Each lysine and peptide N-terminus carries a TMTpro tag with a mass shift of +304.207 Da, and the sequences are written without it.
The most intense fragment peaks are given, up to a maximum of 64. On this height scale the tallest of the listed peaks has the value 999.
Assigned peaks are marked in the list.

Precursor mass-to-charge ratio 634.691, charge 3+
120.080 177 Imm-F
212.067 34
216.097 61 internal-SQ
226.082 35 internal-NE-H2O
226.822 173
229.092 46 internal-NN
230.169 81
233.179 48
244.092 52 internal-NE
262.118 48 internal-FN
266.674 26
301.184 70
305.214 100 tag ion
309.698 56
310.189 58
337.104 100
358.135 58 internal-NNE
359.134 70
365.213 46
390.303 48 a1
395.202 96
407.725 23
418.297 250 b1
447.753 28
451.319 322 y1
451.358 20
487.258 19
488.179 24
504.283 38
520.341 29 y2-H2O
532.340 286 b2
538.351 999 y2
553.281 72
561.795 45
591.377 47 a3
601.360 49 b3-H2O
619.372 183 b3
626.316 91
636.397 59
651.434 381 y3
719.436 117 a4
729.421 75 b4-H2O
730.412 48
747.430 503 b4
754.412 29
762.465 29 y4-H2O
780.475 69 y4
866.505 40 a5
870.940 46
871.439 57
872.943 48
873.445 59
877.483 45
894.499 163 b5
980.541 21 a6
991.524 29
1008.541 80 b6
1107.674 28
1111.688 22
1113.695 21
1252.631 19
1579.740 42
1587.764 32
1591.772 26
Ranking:
* LNSQFNNEISK - 0.99
Modified residues: only the fixed ones; Protein match: Hypthetical protein (Bd2100, Q6MLB4); Organism: Bdellovibrio bacteriovorus; Stretches of unproven order: none

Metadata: The analysed material came from Bdellovibrio bacteriovorus HD100. The sample: strain: HD100 and K-12 MG1655; material: cell pellet; genotype: wild type; medium: Ca/HEPES buffer. The protease here was trypsin. Instrument: Orbitrap Fusion Lumos.